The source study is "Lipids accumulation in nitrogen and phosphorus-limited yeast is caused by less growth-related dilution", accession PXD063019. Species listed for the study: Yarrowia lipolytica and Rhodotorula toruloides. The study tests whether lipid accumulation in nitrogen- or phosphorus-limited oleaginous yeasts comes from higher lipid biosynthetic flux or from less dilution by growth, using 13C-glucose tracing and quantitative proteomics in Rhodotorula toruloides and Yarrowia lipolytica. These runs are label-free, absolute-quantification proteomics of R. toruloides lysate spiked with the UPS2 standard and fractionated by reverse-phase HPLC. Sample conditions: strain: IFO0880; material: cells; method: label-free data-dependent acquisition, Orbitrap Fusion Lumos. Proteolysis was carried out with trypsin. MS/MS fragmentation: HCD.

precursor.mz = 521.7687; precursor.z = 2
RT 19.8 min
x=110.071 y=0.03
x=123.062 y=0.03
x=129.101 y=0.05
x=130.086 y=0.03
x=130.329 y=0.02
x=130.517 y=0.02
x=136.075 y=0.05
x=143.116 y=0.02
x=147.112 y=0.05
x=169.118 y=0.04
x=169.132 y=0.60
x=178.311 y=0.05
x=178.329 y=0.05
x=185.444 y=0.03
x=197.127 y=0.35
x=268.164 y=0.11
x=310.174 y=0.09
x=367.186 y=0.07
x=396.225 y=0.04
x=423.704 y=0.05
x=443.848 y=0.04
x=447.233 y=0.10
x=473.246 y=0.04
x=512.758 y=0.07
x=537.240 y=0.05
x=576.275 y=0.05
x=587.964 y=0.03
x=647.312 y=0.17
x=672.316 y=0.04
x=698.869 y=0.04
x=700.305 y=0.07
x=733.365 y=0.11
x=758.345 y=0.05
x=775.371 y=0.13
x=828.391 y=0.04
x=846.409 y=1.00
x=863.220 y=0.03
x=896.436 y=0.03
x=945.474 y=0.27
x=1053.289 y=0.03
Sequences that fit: {"PVAQAEHYK": "99%"}
Elemental formula: C47H71N13O14; Calculated monoisotopic mass: 1041.5243 Da; Precursor mass error: -1.4 ppm; Explained intensity: 85%; Bond coverage: 8 of 8; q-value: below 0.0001
Fragment matches:
x=110.071 y=0.03 (H immonium)
x=123.062 y=0.03 (?)
x=129.101 y=0.05 (y1-H2O)
x=130.086 y=0.03 (y1-NH3)
x=130.329 y=0.02 (?)
x=130.517 y=0.02 (?)
x=136.075 y=0.05 (Y immonium)
x=143.116 y=0.02 (?)
x=147.112 y=0.05 (y1)
x=169.118 y=0.04 (?)
x=169.132 y=0.60 (a2)
x=178.311 y=0.05 (?)
x=178.329 y=0.05 (?)
x=185.444 y=0.03 (?)
x=197.127 y=0.35 (b2)
x=268.164 y=0.11 (b3)
x=310.174 y=0.09 (y2)
x=367.186 y=0.07 (b7²⁺)
x=396.225 y=0.04 (b4)
x=423.704 y=0.05 (y7²⁺)
x=443.848 y=0.04 (?)
x=447.233 y=0.10 (y3)
x=473.246 y=0.04 (y8²⁺)
x=512.758 y=0.07 (precursor-H2O²⁺)
x=537.240 y=0.05 (?)
x=576.275 y=0.05 (y4)
x=587.964 y=0.03 (?)
x=647.312 y=0.17 (y5)
x=672.316 y=0.04 (?)
x=698.869 y=0.04 (?)
x=700.305 y=0.07 (?)
x=733.365 y=0.11 (b7)
x=758.345 y=0.05 (y6-NH3)
x=775.371 y=0.13 (y6)
x=828.391 y=0.04 (y7-H2O)
x=846.409 y=1.00 (y7)
x=863.220 y=0.03 (?)
x=896.436 y=0.03 (?)
x=945.474 y=0.27 (y8)
x=1053.289 y=0.03 (?)